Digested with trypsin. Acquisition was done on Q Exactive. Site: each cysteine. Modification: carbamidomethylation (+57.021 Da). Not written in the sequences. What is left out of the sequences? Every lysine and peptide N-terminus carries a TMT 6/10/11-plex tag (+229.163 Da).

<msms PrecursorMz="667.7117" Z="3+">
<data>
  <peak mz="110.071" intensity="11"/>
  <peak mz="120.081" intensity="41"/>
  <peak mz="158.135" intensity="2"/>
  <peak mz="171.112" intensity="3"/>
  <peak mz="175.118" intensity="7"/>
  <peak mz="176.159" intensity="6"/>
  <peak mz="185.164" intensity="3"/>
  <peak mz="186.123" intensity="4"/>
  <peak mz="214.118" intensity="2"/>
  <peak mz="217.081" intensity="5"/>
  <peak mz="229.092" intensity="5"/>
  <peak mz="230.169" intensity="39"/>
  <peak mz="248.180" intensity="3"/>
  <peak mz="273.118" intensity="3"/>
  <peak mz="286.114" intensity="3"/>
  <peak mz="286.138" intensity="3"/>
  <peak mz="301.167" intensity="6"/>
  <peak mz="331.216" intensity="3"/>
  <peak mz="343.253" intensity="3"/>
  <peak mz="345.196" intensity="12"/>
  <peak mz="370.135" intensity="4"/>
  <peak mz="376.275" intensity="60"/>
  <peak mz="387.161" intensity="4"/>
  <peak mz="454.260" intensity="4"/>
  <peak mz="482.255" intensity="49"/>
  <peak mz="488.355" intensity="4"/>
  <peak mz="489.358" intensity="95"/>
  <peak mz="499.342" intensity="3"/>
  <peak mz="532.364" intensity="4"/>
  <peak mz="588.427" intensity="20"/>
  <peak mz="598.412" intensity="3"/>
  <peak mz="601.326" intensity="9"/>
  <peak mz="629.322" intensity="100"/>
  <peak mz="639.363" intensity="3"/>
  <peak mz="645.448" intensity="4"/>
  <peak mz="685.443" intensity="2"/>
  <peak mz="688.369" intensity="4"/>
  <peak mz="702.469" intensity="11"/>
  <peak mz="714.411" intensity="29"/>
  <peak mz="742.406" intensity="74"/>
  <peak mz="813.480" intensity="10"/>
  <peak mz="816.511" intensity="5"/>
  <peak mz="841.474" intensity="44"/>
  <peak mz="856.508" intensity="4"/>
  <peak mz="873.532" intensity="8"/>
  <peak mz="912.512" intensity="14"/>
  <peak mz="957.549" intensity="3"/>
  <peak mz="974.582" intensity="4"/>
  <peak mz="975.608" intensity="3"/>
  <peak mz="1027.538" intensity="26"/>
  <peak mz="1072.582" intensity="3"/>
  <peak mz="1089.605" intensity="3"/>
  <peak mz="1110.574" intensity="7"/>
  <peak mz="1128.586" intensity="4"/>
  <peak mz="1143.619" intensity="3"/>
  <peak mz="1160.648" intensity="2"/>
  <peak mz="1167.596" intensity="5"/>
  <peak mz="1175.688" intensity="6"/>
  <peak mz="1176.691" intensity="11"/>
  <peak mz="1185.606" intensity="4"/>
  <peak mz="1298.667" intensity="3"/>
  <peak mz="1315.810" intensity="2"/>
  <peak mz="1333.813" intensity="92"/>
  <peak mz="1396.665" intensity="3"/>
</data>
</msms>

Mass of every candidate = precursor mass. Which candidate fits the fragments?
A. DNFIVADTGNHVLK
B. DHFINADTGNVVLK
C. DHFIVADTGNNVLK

Choice C, DHFIVADTGNNVLK.

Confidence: confident
Peak labels:
- y1, 376.28
- y2, 489.36
- y3, 588.43
- y4, 702.47
- y5, 816.51
- y6, 873.53
- y7, 974.58
- y8, 1089.61
- y9, 1160.65
- b1, 345.20
- b2, 482.26
- b3, 629.32
- b4, 742.41
- b5, 841.47
- b6, 912.51
- b7, 1027.54
- b8, 1128.59
- b9, 1185.61
- y4-NH3, 685.44
- y6-NH3, 856.51
- y7-NH3, 957.55
- y8-NH3, 1072.58
- y9-NH3, 1143.62
- b8-H2O, 1110.57
- b9-H2O, 1167.60
- b11-NH3, 1396.67
- a2, 454.26
- a3, 601.33
- a4, 714.41
- a5, 813.48
- internal VA, 171.11
- internal NV-CO, 186.12
- internal NV, 214.12
- internal DT, 217.08
- internal NN, 229.09
- internal TGN, 273.12
- internal GNN, 286.11
- internal VAD, 286.14
- internal TGNN, 387.16
- imm. H, 110.07
- imm. F, 120.08
- cleaved tag, 230.17